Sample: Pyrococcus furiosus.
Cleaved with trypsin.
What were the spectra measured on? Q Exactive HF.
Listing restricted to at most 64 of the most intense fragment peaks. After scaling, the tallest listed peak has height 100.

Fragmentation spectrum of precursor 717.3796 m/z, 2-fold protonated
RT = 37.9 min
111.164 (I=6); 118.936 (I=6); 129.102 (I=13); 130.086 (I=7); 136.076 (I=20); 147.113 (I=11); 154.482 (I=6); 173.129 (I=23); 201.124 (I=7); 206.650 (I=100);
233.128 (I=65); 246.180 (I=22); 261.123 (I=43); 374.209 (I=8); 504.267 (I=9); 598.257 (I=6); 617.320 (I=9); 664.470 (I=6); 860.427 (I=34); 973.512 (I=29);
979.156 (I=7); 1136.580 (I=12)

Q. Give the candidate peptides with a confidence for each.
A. LSPYLNLEEEVK
P(correct): 99%

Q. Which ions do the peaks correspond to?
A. y1 +K = 147.11, y2 +V = 246.18, y4 +EE = 504.27, y7 +NLE = 860.43, y8 +L = 973.51, y9 +Y = 1136.58, y10++ +P = 617.32, b2 +LS = 201.12, y1-H2O = 129.10, y1-NH3 = 130.09, a2 = 173.13, internal-PY-CO = 233.13, internal-PY = 261.12, internal-PYL = 374.21, imm(Y) = 136.08